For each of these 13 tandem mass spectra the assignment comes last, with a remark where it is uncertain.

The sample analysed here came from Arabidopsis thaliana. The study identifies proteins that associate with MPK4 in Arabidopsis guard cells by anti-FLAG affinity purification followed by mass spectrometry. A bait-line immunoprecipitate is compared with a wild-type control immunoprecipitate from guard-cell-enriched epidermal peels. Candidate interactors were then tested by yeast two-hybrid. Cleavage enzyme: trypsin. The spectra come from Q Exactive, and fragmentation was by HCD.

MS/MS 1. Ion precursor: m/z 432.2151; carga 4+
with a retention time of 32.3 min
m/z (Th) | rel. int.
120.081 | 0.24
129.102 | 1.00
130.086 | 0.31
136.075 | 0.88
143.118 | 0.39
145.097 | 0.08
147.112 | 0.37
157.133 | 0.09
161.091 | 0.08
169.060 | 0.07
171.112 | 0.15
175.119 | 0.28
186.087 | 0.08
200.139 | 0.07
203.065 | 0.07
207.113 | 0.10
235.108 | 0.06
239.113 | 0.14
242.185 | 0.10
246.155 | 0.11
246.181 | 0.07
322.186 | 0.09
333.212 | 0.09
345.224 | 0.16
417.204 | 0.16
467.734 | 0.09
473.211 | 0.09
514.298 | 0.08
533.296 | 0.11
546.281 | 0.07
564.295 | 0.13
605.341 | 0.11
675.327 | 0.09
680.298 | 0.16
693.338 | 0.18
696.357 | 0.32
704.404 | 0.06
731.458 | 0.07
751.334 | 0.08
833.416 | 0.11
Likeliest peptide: LKSN[Deamidated]NYATHYAESVK, probability 0.50 or LKSNN[Deamidated]YATHYAESVK, probability 0.40
Same sequence; the site is what is uncertain.
Interpreted peaks (top candidate): 147.112 y1, 246.181 y2, 333.212 y3, 533.296 y5, 696.357 y6, 833.416 y7, 467.734 y8(2+), 242.185 b2, 129.102 y1-18, 130.086 y1-17, 473.211 internal YATH, 136.075 imm Y

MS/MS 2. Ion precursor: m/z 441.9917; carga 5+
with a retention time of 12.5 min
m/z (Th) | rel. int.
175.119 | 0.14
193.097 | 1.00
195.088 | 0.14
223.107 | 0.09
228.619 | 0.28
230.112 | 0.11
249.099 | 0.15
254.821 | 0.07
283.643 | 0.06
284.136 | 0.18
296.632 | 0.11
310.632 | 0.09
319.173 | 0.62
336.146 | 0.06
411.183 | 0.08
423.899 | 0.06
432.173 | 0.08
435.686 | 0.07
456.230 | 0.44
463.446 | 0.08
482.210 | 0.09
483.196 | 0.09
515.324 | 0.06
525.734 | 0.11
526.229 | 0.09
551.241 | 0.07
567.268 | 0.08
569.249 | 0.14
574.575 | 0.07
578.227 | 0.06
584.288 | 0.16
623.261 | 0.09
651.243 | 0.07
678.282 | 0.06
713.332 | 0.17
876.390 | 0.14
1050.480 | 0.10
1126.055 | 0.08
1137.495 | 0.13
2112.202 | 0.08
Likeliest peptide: GYTQHGSGSGHSSSYEQHGSR, probability 0.90
Interpreted peaks: 175.119 y1, 319.173 y3, 456.230 y4, 228.619 y4(2+), 584.288 y5, 713.332 y6, 876.390 y7, 525.734 y9(2+), 1137.495 y10, 569.249 y10(2+), 567.268 y5-17, 283.643 y5-18(2+), 284.136 y5-17(2+), 526.229 b11-18(2+), 193.097 a2, 195.088 internal HG, 230.112 internal TQ

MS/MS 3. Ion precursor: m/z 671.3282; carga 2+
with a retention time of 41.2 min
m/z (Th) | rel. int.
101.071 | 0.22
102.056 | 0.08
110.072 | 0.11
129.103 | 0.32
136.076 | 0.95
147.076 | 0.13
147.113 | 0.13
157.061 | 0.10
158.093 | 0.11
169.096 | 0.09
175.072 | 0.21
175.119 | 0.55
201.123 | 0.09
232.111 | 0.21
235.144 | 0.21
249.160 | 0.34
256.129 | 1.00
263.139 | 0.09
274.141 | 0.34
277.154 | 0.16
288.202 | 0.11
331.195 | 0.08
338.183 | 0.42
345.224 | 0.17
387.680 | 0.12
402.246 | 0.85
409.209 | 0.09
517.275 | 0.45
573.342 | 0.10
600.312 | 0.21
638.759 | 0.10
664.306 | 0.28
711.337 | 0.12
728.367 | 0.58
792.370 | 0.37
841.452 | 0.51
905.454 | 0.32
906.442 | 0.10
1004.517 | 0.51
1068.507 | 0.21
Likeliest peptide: SSVYLQM[Oxidation]N[Deamidated]NLR, probability 0.95
Interpreted peaks: 175.119 y1, 288.202 y2, 402.246 y3, 517.275 y4, 664.306 y5, 792.370 y6, 905.454 y7, 1068.507 y8, 175.072 b2, 274.141 b3, 158.093 y1-17, 600.312 y5-64, 728.367 y6-64, 841.452 y7-64, 1004.517 y8-64, 157.061 b2-18, 256.129 b3-18, 147.076 a2, 235.144 internal VY-28, 249.160 internal YL-28, 263.139 internal VY, 277.154 internal YL, 101.071 imm Q, 136.076 imm Y

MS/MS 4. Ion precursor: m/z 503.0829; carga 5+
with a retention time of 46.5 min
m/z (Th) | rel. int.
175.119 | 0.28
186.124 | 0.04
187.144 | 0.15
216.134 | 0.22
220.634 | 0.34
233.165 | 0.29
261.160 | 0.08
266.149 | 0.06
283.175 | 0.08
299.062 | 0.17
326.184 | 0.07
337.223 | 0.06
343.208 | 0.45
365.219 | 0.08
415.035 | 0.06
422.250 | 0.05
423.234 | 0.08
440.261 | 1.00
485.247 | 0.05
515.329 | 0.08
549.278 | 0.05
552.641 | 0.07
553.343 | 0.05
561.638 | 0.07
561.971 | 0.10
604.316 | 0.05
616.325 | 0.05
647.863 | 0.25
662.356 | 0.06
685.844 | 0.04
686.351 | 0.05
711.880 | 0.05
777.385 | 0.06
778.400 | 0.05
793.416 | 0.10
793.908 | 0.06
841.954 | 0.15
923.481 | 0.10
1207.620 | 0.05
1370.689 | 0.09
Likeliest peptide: FISKPN[Deamidated]EVHKHPPAVYLLPPAR, probability 0.70
Interpreted peaks: 175.119 y1, 343.208 y3, 440.261 y4, 220.634 y4(2+), 553.343 y5, 261.160 b2, 841.954 b15(2+), 561.638 b15(3+), 923.481 b16(2+), 326.184 y3-17, 422.250 y4-18, 423.234 y4-17, 233.165 a2, 216.134 internal SK, 266.149 internal PPA, 365.219 internal PPAV, 561.971 b15(3+) M+1

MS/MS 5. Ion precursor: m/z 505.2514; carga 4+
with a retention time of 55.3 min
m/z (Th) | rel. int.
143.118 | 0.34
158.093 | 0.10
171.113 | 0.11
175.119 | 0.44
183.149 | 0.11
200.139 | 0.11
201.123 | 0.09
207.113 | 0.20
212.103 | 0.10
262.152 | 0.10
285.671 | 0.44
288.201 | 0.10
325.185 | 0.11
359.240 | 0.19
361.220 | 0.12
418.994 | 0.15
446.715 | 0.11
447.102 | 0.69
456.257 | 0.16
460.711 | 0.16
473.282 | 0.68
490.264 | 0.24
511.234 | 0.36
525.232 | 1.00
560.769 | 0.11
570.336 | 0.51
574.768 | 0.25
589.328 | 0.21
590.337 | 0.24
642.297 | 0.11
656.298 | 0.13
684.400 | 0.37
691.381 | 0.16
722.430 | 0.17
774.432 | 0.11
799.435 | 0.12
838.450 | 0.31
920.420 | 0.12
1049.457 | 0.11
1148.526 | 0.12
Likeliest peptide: NIAIGGVQEEVYHPNALR plus a potassium ion in place of a proton (+37.956 Da), site not determined, probability 0.40
Interpreted peaks: 175.119 y1, 288.201 y2, 359.240 y3, 473.282 y4, 570.336 y5, 285.671 y5(2+), 920.420 b9, 1049.457 b10, 1148.526 b11, 158.093 y1-17, 456.257 y4-17, 200.139 a2

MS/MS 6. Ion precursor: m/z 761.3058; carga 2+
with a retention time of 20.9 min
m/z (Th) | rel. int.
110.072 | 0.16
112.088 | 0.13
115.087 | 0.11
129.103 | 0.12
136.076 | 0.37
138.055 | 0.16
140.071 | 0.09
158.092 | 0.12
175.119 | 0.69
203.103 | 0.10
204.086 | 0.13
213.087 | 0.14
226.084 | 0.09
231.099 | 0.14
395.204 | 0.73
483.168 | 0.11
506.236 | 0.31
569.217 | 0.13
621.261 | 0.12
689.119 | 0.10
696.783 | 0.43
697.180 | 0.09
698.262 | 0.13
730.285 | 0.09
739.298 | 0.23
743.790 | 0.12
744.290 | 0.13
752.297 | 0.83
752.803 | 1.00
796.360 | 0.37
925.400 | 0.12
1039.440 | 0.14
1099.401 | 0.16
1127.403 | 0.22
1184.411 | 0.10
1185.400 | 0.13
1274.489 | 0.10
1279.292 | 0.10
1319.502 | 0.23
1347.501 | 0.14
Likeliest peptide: ETTENESANEGYR with a sodium ion in place of a proton (+21.982 Da) (unlocalised), probability 0.90
Interpreted peaks: 175.119 y1, 395.204 y3, 796.360 y7, 925.400 y8, 1039.440 y9, 696.783 y12(2+), 231.099 b2, 483.168 b4, 1127.403 b10, 1184.411 b11, 1347.501 b12, 158.092 y1-17, 506.236 y4-18, 621.261 y5-17, 1274.489 y11-17, 213.087 b2-18, 203.103 a2, 1319.502 a12, 752.297 precursor-18(2+), 752.803 precursor-17(2+), 112.088 imm R-17, 136.076 imm Y

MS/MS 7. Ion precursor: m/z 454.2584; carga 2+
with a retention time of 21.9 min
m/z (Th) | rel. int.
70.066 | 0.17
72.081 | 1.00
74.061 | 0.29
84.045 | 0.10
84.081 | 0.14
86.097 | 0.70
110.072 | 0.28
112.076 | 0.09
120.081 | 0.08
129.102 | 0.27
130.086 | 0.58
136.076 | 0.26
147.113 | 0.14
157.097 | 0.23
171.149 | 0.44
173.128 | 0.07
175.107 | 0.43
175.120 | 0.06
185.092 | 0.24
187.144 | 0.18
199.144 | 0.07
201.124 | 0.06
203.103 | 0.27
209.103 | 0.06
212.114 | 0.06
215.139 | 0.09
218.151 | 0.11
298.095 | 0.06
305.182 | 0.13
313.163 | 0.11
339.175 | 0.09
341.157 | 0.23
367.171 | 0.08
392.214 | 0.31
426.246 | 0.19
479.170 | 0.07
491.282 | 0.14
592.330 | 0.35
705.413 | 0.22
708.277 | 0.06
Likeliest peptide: TTLTVSSAK, probability 0.99
Interpreted peaks: 147.113 y1, 218.151 y2, 305.182 y3, 392.214 y4, 491.282 y5, 592.330 y6, 705.413 y7, 203.103 b2, 129.102 y1-18, 130.086 y1-17, 201.124 y2-17, 185.092 b2-18, 74.061 a1, 175.107 a2, 187.144 internal TL-28, 215.139 internal TL, 72.081 imm V, 84.081 imm K-17, 86.097 imm L/I

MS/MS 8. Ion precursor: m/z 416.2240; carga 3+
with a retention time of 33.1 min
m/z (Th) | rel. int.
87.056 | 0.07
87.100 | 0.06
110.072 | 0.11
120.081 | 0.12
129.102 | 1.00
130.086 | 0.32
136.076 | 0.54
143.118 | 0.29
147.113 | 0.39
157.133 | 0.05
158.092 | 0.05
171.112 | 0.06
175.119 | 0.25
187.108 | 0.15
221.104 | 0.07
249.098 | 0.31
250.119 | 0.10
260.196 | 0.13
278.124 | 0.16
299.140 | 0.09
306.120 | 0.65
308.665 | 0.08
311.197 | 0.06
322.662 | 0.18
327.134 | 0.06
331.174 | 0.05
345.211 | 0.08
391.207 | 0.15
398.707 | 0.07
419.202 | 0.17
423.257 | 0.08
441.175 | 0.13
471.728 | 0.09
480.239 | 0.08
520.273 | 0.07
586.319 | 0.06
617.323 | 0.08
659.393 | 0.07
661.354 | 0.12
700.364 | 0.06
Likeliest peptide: HE[Dehydrated]GLKNYYLK, probability 0.90
Interpreted peaks: 147.113 y1, 260.196 y2, 423.257 y3, 586.319 y4, 700.364 y5, 249.098 b2, 306.120 b3, 419.202 b4, 331.174 b6(2+), 129.102 y1-18, 130.086 y1-17, 322.662 b6-17(2+), 221.104 a2, 278.124 a3, 391.207 a4, 143.118 internal GL-28, 171.112 internal GL, 299.140 internal YY-28, 327.134 internal YY, 441.175 internal NYY, 87.056 imm N, 110.072 imm H, 136.076 imm Y

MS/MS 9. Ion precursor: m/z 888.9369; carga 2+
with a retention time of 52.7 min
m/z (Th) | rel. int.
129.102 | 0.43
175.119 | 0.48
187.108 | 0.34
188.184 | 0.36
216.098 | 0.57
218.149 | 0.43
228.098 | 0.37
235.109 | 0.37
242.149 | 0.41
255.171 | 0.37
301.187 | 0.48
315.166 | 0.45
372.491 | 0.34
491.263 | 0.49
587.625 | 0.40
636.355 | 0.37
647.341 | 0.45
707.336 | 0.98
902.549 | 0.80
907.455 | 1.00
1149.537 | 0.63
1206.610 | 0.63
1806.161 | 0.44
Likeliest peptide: VSAGLAENQSLSEAWSK, probability 0.65 or VSAGLAENQSLSEAW[Oxidation]AK, probability 0.25
The fragments do not clearly separate these candidates.
Interpreted peaks (top candidate): 491.263 y4, 707.336 y6, 907.455 y8, 1149.537 y10, 187.108 b2, 315.166 b4, 129.102 y1-18, 216.098 internal SAG, 242.149 internal AGL

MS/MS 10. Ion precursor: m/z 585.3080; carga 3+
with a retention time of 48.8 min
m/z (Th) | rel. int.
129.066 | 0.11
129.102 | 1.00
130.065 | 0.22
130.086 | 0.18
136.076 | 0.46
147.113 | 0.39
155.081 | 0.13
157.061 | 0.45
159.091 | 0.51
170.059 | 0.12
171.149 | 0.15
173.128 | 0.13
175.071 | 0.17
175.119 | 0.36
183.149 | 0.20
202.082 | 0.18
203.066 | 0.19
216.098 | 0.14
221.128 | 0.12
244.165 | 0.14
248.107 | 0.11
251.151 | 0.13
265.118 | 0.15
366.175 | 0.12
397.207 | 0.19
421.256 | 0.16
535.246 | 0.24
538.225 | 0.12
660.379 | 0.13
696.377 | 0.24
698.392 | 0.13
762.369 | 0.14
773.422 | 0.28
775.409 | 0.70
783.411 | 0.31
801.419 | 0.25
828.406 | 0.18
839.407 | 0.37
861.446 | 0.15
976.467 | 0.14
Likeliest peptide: KVWSFKDVNLSSGER via the M+2 peak, probability 0.90
Interpreted peaks: 175.119 y1, 535.246 y5, 762.369 y7, 861.446 y8, 976.467 y9, 696.377 b12(2+), 216.098 y4-17(2+), 159.091 imm W

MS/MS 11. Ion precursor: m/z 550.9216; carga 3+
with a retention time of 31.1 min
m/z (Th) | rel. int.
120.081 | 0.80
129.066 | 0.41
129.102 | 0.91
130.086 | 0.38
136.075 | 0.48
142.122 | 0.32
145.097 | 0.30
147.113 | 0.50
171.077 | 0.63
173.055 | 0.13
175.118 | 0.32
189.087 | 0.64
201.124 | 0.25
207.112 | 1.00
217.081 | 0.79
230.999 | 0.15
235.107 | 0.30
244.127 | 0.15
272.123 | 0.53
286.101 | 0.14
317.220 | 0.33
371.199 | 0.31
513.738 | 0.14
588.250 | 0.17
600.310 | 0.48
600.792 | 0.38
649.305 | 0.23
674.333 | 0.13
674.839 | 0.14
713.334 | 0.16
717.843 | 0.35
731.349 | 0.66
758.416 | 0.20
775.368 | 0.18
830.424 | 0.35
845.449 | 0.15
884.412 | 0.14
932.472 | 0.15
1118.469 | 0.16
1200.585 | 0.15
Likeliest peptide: TDSFSC[Carbamidomethyl]N[Deamidated]VRHEGLK, probability 0.75
Interpreted peaks: 147.113 y1, 317.220 y3, 1200.585 y10, 600.792 y10(2+), 674.333 y11(2+), 717.843 y12(2+), 775.368 y13(2+), 217.081 b2, 129.102 y1-18, 130.086 y1-17, 286.101 b3-18, 189.087 a2, 120.081 imm F, 674.839 y11(2+) M+1

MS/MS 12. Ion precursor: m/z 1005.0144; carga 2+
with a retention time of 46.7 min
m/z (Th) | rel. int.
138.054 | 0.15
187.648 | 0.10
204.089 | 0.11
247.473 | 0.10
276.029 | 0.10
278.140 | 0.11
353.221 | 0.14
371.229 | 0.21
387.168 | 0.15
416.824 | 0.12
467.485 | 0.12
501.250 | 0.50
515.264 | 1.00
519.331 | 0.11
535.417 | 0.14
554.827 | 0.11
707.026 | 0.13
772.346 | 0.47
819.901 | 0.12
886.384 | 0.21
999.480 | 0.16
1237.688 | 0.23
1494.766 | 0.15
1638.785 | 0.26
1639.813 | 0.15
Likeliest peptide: KLEPSGPISTINPC[Carbamidomethyl]PPC[Propionamide]K, probability 0.40
Interpreted peaks: 515.264 y4, 772.346 y6, 886.384 y7, 999.480 y8, 1638.785 y15, 819.901 y15(2+), 371.229 b3, 1237.688 b12, 1494.766 b14, 353.221 b3-18

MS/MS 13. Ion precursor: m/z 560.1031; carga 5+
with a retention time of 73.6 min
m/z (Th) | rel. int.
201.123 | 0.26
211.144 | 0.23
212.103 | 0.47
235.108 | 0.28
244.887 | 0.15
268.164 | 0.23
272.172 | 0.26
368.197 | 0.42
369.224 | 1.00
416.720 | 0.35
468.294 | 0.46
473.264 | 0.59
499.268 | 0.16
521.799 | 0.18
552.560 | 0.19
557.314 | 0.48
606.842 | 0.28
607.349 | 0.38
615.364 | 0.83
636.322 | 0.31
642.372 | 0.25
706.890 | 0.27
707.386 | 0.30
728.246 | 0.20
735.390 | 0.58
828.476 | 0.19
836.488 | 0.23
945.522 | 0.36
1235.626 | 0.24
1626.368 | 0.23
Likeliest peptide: NRDLHVPIPAVAEMNPNVNVFVPPR via the M+1 peak, probability 0.98
Interpreted peaks: 272.172 y2, 369.224 y3, 468.294 y4, 615.364 y5, 828.476 y7, 499.268 b4, 636.322 b5, 735.390 b6, 368.197 b6(2+), 416.720 b7(2+), 945.522 b8, 473.264 b8(2+), 521.799 b9(2+), 557.314 b10(2+), 606.842 b11(2+), 642.372 b12(2+), 706.890 b13(2+), 211.144 internal PI, 212.103 internal NP, 268.164 internal PAV, 607.349 b11(2+) M+1, 707.386 b13(2+) M+1